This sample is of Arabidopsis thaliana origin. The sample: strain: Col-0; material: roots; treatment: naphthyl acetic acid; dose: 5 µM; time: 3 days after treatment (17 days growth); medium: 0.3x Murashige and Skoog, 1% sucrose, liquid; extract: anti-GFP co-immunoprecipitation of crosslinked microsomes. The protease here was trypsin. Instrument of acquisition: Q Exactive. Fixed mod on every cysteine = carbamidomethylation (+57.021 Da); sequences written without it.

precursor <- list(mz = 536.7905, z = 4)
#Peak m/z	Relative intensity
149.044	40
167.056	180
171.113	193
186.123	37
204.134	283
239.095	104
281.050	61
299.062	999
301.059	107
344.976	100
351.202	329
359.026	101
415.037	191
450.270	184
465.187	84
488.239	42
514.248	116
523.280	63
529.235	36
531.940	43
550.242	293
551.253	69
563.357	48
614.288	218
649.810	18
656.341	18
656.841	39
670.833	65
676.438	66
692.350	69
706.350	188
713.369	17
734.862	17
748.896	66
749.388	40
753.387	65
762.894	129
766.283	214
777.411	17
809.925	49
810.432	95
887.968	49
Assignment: AVAGAGVLSGYDKLQLIVFGK and a calcium ion in place of two protons (+37.947 Da), position not fixed by the fragments (90%)
From protein: ADP,ATP carrier protein 1, mitochondrial (AAC1, P31167)
Residues: 354-374
Taxon: Arabidopsis thaliana
Precursor neutral mass: 2143.133 Da
Annotation: 171.113 is b2 | 186.123 is y2-H2O | 204.134 is y2 | 351.202 is y3 | 450.270 is y4 | 563.357 is y5 | 614.288 is b13 2+ | 670.833 is b14 2+ | 676.438 is y6 | 734.862 is b15 2+ | 753.387 is y13 2+ | 809.925 is y14 2+ | 810.432 is y14 2+ 13C | 887.968 is y16 2+